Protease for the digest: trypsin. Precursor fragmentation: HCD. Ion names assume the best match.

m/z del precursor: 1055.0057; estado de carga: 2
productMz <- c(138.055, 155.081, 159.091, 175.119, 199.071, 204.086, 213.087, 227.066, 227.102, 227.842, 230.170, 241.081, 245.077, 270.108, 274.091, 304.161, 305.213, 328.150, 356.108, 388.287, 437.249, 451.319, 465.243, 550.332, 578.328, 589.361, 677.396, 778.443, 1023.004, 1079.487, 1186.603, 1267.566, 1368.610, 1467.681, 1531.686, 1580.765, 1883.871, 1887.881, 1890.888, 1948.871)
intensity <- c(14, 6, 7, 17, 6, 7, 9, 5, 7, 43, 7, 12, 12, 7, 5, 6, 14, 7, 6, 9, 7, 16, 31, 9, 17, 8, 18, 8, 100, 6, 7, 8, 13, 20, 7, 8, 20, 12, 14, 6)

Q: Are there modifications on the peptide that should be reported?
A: Reportable modification: yes; a TMTpro tag on the N-terminus, carbamidomethylation on C1 and oxidation on M13.

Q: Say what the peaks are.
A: 159.09 (immonium W); 175.12 (y1); 304.16 (y2); 305.21 (intact tag); 437.25 (a1); 465.24 (b1); 550.33 (a2); 578.33 (b2); 677.40 (b3); 778.44 (b4); 1023.00 (precursor-64^2); 1079.49 (y9-64); 1186.60 (b8); 1267.57 (y11-64); 1368.61 (y12-64); 1467.68 (y13-64); 1531.69 (y13); 1580.77 (y14-64)

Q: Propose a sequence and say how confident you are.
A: [+304.2071]-C[+57.0215]IVTSTYGWTANM[+15.9949]ER [strong]

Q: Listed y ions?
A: y1, y2 and y13.

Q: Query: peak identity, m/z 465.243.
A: m/z 465.243 is b1: the first residue (C), charge 1+.

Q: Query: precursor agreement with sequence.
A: Error -1.1 ppm vs. calculated m/z 1055.0069.